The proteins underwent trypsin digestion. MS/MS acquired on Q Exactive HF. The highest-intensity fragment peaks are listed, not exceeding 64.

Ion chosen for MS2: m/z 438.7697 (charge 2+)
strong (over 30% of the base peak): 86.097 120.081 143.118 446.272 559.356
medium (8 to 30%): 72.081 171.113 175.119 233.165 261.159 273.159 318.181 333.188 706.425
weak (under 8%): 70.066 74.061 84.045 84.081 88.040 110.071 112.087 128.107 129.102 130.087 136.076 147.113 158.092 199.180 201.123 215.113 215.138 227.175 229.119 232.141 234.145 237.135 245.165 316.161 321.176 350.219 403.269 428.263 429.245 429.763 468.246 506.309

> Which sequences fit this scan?
GLFLLTGR
Probability: 0.99
Other candidates: n/a

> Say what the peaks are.
immonium T (74.061) | immonium L/I (86.097) | immonium R-NH3 (112.087) | immonium F (120.081) | a2 (143.118) | y1-NH3 (158.092) | b2 (171.113) | y1 (175.119) | internal-LL-CO (199.180) | y2-NH3 (215.113) | internal-LT (215.138) | internal-LL (227.175) | y2 (232.141) | internal-LF-CO (233.165) | internal-LF (261.159) | y3-NH3 (316.161) | b3 (318.181) | y3 (333.188) | y4-H2O (428.263) | y4-NH3 (429.245) | parent-H2O 2+ (429.763) | y4 (446.272) | y5 (559.356) | y6 (706.425)

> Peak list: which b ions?
b2 and b3.